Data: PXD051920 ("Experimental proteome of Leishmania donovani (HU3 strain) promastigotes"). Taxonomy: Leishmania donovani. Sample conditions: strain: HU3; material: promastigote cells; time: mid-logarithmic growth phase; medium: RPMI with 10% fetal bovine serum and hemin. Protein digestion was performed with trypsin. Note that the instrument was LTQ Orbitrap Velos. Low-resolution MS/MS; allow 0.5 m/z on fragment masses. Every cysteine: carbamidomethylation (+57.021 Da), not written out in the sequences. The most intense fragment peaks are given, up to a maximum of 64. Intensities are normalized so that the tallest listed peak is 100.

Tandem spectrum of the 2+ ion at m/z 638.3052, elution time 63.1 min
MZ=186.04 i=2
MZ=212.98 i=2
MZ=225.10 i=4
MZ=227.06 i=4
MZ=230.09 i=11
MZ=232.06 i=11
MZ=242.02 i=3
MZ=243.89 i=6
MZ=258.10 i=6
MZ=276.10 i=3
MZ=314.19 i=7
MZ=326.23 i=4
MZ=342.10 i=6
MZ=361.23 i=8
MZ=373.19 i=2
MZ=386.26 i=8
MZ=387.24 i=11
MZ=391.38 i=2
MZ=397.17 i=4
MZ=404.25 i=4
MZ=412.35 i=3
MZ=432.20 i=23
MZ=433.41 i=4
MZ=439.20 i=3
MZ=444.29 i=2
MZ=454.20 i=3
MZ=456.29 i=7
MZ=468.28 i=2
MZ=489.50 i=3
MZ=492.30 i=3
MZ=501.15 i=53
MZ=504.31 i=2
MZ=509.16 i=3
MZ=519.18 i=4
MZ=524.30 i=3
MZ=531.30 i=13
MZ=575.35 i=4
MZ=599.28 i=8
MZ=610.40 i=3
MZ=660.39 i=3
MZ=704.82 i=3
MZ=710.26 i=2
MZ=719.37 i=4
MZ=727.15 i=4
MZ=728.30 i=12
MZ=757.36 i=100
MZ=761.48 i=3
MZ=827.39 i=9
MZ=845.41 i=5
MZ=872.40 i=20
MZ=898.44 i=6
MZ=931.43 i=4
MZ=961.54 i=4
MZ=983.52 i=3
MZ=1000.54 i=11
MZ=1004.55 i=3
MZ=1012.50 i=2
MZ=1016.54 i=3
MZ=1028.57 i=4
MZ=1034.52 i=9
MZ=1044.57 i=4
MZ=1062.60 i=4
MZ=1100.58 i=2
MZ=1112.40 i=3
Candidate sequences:
1. QFQDPEVAEGR - near certain
Mods: none
Formula: C54H82N16O20
Bond coverage: 8 of 10
Observed mass: 1274.596 Da
Order taken from the database: Q1-F2, G10-R11
Matched peaks: y2 at 232.06; b2-H2O at 258.10; b2 at 276.10; y3 at 361.23; b3-H2O at 386.26; b3-NH3 at 387.24; b3 at 404.25; y4 at 432.20; b4-H2O at 501.15; b4 at 519.18; y5 at 531.30; b5-NH3 at 599.28; y6 at 660.39; b6-NH3 at 728.30; y7 at 757.36; b7-NH3 at 827.39; y8 at 872.40; b8-NH3 at 898.44; y9-NH3 at 983.52; y9 at 1000.54; b9 at 1044.57